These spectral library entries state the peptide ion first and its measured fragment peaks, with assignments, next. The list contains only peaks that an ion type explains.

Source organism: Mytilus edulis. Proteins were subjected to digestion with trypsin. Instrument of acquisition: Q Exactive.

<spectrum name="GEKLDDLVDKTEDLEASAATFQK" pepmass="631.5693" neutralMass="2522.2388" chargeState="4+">
<mz>244.129 257.161 258.143 275.171 276.133 344.145 346.124 377.181 410.238 411.224 422.241 428.249 474.219 523.286 543.279 576.312 594.323 658.301 665.359 729.849 734.380 752.393 771.387 777.387 786.390 805.417 823.429 870.456 985.479</mz>
<intensity>18.0 19.1 43.9 25.7 26.0 11.4 12.4 12.0 13.2 14.1 39.2 31.9 13.2 64.4 24.3 12.4 100.0 46.7 63.0 73.4 13.3 85.1 49.7 11.1 34.9 14.7 47.8 34.0 24.7</intensity>
<label>"DK internal" "y2-18" "y2-17" "y2" "FQ internal" "LDD internal" "TED internal" "TFQ internal" "b4-18" "b4-17" "y3" "b4" "DKTE internal" "y4" "b5" "y5-18" "y5" "b6" "y6" "b13^2" "y7-18" "y7" "b7" "b14-18^2" "b14^2" "y8-18" "y8" "b8" "b9"</label>
</spectrum>
Confidence: 99%